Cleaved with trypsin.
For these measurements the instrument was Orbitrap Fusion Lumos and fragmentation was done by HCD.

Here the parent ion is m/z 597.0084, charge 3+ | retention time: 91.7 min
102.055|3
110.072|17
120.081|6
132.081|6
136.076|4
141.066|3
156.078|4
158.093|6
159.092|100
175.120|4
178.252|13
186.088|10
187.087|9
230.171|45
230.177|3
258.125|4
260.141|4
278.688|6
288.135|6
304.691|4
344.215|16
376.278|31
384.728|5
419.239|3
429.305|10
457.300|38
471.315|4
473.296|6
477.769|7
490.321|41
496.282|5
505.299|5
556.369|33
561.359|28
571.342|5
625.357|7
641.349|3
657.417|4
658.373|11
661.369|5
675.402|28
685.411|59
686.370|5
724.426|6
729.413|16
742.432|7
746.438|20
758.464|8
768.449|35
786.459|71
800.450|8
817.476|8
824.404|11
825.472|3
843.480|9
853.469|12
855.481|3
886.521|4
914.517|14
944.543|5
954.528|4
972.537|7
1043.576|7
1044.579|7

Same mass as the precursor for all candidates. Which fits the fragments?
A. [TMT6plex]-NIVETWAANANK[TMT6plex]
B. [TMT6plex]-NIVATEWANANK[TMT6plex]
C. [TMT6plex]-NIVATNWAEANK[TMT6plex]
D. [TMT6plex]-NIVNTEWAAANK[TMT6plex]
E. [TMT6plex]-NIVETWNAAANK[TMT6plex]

A fits best. The number of matched b and y ions is 13 for A, 9 for B, 6 for C, 6 for D and 10 for E.

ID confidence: secure, 99%
Ions assigned: [(159.092, "W immonium"), (786.459, "b5"), (685.411, "b4"), (230.171, "intact tag"), (490.321, "y2"), (457.300, "b2"), (768.449, "b5-H2O"), (556.369, "b3"), (376.278, "y1"), (675.402, "y4"), (561.359, "y3"), (746.438, "y5"), (344.215, "b1"), (729.413, "y5-NH3"), (658.373, "y4-NH3"), (186.088, "int. AN"), (429.305, "a2"), (758.464, "a5"), (800.450, "y6-NH3"), (817.476, "y6"), (1044.579, "b7 13C"), (972.537, "b6"), (1043.576, "b7"), (158.093, "int. AN-CO"), (288.135, "int. TW"), (473.296, "y2-NH3"), (944.543, "a6"), (954.528, "b6-H2O"), (258.125, "int. WA"), (657.417, "a4"), (260.141, "int. TW-CO"), (102.055, "E immonium")]